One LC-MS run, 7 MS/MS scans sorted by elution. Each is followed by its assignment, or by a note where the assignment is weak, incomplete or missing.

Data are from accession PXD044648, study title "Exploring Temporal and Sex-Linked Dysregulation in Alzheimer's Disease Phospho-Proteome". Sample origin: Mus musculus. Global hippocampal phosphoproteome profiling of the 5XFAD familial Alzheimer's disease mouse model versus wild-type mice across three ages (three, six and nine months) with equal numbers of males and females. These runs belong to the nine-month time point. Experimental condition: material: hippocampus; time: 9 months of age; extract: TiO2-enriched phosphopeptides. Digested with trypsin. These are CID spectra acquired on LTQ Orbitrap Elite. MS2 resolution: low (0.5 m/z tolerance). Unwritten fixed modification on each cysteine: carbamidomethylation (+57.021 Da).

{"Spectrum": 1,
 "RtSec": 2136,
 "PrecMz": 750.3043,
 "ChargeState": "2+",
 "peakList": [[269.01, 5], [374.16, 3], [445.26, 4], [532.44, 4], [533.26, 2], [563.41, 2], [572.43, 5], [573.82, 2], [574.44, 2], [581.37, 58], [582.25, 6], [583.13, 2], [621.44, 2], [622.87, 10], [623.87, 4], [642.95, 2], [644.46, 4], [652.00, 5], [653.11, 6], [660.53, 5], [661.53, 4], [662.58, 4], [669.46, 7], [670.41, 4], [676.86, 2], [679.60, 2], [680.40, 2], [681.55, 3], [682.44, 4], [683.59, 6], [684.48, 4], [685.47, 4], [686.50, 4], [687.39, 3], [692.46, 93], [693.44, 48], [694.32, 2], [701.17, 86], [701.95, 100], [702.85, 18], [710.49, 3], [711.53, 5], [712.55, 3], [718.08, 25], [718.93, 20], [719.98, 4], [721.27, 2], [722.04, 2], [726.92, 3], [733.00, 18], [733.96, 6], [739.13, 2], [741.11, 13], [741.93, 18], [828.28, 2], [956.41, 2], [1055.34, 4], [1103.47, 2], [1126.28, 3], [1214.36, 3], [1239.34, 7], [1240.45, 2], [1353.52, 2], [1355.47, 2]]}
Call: HMQM(+15.99)S(+79.97)SQEALNK
Chance of being right: 70%
Other possibilities: HMQM(+15.99)SS(+79.97)QEALNK (30%)
Observed mass: 1498.594 Da
Annotated peaks under the best match: 701.17 p-H3PO4^2+, 741.11 p-H2O^2+, 1239.34 b10, 269.01 b2, 445.26 y4, 1055.34 b8, 1214.36 y10-NH3, 1126.28 b9, 374.16 y3, 828.28 b7-H3PO4, 1353.52 b11, 1240.45 b10 isotope

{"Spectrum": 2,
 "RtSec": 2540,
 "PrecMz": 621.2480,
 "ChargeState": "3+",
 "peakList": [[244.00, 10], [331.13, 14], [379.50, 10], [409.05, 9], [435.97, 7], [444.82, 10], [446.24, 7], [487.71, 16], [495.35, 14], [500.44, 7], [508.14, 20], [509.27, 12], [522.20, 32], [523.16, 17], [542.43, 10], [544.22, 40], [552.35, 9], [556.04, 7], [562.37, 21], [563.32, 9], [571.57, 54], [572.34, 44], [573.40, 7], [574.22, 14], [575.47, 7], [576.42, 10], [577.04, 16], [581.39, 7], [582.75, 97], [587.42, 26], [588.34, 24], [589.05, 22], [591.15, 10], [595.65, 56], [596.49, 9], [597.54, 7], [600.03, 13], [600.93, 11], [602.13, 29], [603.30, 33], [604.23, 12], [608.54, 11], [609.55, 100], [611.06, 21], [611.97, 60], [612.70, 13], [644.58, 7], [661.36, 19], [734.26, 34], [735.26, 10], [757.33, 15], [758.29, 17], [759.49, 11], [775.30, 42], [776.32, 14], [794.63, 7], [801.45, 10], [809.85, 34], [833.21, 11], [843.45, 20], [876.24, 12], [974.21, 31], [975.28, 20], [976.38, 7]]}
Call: S(+79.97)ASSDTSEELNSQDSPK
Chance of being right: 40%
Other possibilities: SASS(+79.97)DTSEELNSQDSPK (30%); SAS(+79.97)SDTSEELNSQDSPK (20%); SASSDT(+79.97)SEELNSQDSPK (5%)
Observed mass: 1860.722 Da
Annotated peaks under the best match: 595.65 b12-H3PO4^2+, 775.30 y7, 544.22 b10^2+, 809.85 b15^2+, 974.21 b9, 611.06 b6-H2O, 975.28 b9 isotope, 661.36 y6, 758.29 y7-NH3, 487.71 b9^2+, 757.33 y7-H2O or b14-H2O^2+, 331.13 y3, 495.35 b10-H3PO4^2+, 574.22 y5, 776.32 y7 isotope, 876.24 b9-H3PO4, 244.00 y2, 444.82 y8^2+, 552.35 b11-H3PO4^2+, 644.58 b12^2+, 446.24 y4, 500.44 y9-H2O^2+

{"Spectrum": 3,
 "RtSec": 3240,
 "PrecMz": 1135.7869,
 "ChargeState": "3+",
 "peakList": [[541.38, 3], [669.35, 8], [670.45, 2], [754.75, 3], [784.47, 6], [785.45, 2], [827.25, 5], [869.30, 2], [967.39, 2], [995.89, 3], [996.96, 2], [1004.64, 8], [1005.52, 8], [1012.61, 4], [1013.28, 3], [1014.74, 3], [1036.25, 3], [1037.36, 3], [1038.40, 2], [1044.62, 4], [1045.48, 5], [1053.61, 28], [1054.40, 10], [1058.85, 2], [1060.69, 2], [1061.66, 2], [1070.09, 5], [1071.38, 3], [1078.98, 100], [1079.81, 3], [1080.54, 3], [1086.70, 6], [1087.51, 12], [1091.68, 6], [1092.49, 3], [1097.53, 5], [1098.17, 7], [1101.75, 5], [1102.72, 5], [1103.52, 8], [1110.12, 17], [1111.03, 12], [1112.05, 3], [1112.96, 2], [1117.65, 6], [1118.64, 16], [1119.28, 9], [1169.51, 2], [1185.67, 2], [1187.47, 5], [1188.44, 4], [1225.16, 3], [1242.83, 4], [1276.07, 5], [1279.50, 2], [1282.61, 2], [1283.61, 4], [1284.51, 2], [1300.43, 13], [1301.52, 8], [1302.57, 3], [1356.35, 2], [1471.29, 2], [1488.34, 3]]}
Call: QADVADQQTTELPAENGETENQS(+79.97)PAS(+79.97)EEEK
Chance of being right: 85%
Other possibilities: something unlisted (15%)
Mods: phosphorylation on S23 and phosphorylation on S26 | Calculated monoisotopic mass: 3404.3454 Da | Share of listed intensity explained: 24% | Observed mass: 3404.339 Da
Annotated peaks: 1053.61 y18^2+, 1110.12 y19^2+, 1300.43 b12, 1103.52 p-H3PO4^3+, 1301.52 b12 isotope, 1187.47 b11, 1188.44 b11 isotope, 1283.61 b12-NH3, 1036.25 y8, 1225.16 y21^2+, 1185.67 b22^2+, 1284.51 b12-NH3 isotope, 1282.61 b12-H2O, 1169.51 b11-H2O, 869.30 y7

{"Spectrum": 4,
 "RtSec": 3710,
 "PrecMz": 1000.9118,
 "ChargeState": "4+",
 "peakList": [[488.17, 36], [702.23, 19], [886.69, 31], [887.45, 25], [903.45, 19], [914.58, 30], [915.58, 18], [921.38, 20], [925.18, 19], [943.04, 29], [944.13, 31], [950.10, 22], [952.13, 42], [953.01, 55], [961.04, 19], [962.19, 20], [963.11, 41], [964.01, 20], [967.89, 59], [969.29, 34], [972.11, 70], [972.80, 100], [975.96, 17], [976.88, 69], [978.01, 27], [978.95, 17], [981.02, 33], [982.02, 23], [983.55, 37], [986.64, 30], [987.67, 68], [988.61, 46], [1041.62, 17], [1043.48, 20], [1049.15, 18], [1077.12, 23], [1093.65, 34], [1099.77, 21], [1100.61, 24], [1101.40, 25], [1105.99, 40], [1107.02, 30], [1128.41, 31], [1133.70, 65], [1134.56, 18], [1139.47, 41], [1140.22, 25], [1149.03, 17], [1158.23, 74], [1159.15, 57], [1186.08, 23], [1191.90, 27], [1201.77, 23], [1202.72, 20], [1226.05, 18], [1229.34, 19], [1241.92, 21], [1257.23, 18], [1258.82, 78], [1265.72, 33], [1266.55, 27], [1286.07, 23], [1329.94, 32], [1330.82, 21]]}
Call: KDEESIPMETEETHLEDTAESQQNGEEGTST(+79.97)PEDK
Chance of being right: 40%
Other possibilities: KDEESIPMETEETHLEDTAESQQNGEEGTS(+79.97)TPEDK (35%); KDEESIPMETEETHLEDTAESQQNGEEGT(+79.97)STPEDK (15%); something unlisted (10%)
Observed mass: 3999.618 Da
Annotated peaks under the best match: 1158.23 b20^2+, 976.88 p-H3PO4^4+, 488.17 y4, 1093.65 b19^2+, 1265.72 b22^2+, 1329.94 b23^2+, 944.13 y17^2+, 914.58 y8, 1100.61 y29^3+, 1201.77 b21^2+, 950.10 b16^2+, 1043.48 y9, 1229.34 y11, 702.23 b6, 915.58 y8 isotope, 1049.15 b18-H2O^2+ or b28^3+, 1149.03 b20-H2O^2+

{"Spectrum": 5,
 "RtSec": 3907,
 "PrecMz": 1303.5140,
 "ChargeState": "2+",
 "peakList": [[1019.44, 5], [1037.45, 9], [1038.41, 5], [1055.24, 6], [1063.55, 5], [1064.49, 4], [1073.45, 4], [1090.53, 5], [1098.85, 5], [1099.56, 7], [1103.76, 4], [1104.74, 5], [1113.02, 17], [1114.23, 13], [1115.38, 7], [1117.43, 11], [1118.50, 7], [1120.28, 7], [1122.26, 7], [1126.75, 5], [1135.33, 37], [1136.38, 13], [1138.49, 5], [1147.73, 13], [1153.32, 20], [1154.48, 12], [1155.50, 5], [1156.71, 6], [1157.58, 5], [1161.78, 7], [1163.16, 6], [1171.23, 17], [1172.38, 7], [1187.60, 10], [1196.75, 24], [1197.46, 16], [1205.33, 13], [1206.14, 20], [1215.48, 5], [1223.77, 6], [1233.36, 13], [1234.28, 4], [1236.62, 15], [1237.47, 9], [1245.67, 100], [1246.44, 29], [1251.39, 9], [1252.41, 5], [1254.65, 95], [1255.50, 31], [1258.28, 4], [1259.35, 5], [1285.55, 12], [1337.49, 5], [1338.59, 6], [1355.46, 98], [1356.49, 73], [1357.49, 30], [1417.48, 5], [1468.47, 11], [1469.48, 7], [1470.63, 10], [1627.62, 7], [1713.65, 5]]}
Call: TLS(+79.97)QSS(+79.97)ESGTLPSGPPGHTMEVSC
Chance of being right: 25%
Other possibilities: TLS(+79.97)QS(+79.97)SESGTLPSGPPGHTMEVSC (25%); TLS(+79.97)QSSES(+79.97)GTLPSGPPGHTMEVSC (10%); T(+79.97)LSQSS(+79.97)ESGTLPSGPPGHTMEVSC (5%); something unlisted (35%)
Observed mass: 2605.013 Da
Annotated peaks under the best match: 1355.46 y13, 1254.65 p-H3PO4^2+, 1356.49 y13 isotope, 1153.32 b11-H3PO4 or y11-H2O, 1171.23 y11, 1113.02 y21^2+, 1233.36 b11-H2O, 1468.47 y14, 1251.39 b11, 1469.48 y14 isotope, 1120.28 b10-H2O, 1172.38 y11 isotope, 1417.48 b13-H2O, 1713.65 y17, 1252.41 b11 isotope, 1258.28 y12

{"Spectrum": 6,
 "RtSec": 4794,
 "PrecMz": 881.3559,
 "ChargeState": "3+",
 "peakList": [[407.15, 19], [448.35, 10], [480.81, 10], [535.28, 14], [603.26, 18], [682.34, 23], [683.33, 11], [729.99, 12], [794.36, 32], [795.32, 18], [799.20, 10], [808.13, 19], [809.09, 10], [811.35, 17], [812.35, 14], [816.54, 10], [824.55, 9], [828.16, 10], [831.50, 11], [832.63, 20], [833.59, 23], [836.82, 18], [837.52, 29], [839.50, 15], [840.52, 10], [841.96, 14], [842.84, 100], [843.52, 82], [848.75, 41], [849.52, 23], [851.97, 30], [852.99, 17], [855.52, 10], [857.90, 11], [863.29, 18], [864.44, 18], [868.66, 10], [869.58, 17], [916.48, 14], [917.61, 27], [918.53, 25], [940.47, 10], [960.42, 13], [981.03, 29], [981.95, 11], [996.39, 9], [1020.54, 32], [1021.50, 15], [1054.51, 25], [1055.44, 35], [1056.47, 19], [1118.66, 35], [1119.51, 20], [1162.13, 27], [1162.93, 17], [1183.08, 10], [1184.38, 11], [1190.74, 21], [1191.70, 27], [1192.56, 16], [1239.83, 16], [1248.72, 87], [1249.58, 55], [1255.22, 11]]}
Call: RPDYAPMES(+79.97)SDEEDEEFQFIK
Chance of being right: 55%
Other possibilities: RPDYAPMESS(+79.97)DEEDEEFQFIK (45%)
Observed mass: 2641.046 Da
Annotated peaks under the best match: 842.84 b14-H2O^2+, 1248.72 b20^2+, 848.75 p-H3PO4^3+, 1055.44 y8, 1118.66 b18^2+, 794.36 b13^2+, 1020.54 y16^2+, 851.97 b14^2+, 981.03 b16^2+, 1054.51 b17^2+, 682.34 y5, 1056.47 y8 isotope, 407.15 y3, 603.26 b5, 811.35 y6, 841.96 y13^2+, 535.28 y4, 916.48 b15^2+, 960.42 b8, 729.99 b12^2+, 831.50 b7, 683.33 y5 isotope, 1184.38 y9, 480.81 b8^2+, 940.47 y7

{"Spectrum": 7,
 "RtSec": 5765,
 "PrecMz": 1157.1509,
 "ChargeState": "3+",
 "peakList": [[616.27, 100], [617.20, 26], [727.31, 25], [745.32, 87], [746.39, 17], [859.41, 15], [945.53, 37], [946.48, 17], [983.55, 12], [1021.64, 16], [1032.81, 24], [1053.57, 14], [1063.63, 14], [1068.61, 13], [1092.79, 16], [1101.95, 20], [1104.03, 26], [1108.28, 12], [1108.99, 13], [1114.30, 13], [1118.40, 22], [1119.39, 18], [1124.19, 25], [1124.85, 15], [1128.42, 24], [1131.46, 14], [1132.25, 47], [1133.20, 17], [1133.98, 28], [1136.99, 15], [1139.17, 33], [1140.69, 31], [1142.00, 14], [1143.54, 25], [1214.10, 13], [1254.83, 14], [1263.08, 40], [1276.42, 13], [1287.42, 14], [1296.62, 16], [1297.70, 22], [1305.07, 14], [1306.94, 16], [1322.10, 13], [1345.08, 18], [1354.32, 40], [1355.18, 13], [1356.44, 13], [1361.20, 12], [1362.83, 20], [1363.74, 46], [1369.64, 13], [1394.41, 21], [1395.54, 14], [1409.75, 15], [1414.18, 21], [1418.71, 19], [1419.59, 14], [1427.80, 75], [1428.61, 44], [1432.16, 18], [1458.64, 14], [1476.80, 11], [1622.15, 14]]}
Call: DTVNNVDTSS(+79.97)SDFTMLQEMEEASLEPENEK
Chance of being right: 25%
Other possibilities: DTVNNVDTSSS(+79.97)DFTMLQEMEEASLEPENEK (15%); DTVNNVDTSSSDFT(+79.97)MLQEMEEASLEPENEK (10%); DTVNNVDTS(+79.97)SSDFTMLQEMEEASLEPENEK (10%); something unlisted (40%)
Observed mass: 3468.431 Da
Annotated peaks under the best match: 616.27 y5, 745.32 y6, 1427.80 b25^2+, 1354.32 b24-H2O^2+, 945.53 y8, 617.20 y5 isotope, 727.31 y6-H2O, 1032.81 b18^2+, 1128.42 y10-NH3, 1414.18 y24^2+, 1418.71 b25-H2O^2+, 746.39 y6 isotope, 1124.85 p-H3PO4^3+, 859.41 b8, 1356.44 y23^2+, 1214.10 b22-H3PO4^2+